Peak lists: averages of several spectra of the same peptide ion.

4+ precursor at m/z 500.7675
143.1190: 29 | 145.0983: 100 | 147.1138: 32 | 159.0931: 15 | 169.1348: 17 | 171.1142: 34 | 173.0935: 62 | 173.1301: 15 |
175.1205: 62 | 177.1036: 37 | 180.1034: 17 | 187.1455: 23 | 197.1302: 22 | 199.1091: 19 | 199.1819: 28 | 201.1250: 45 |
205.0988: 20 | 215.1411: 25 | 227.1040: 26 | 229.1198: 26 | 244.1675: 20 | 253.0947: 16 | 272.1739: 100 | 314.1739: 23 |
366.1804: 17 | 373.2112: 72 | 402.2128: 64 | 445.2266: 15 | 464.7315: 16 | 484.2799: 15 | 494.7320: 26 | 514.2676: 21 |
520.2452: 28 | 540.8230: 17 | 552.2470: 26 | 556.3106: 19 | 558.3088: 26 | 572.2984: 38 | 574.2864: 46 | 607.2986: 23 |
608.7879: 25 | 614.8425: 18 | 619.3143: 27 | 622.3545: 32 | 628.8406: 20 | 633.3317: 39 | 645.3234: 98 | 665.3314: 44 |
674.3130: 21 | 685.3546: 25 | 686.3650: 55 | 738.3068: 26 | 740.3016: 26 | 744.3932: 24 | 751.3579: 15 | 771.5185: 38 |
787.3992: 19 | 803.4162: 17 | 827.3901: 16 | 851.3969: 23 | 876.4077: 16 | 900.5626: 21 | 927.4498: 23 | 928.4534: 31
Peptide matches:
1. GMKGAIQKAEEIVASNPEK (prob. 0.99)
Modifications: none
Formula: C85H146N24O29S
Theoretical neutral mass: 1999.0408 Da
Intensity explained: 21%
Protein: Cysteine synthase A (cysK, P0ABK5)
Order not shown by the fragments: G1-A5, K8-E11, S15-N16, P17-E18
Explained peaks: y1 = 147.1138, y3 = 373.2112, y5 = 574.2864, y6 = 645.3234, y7 = 744.3932, b5 = 445.2266, b6 = 558.3088, b7 = 686.3650, b11^2+ = 572.2984, b12^2+ = 628.8406

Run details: Species of origin: Escherichia coli. Fragmentation | HCD.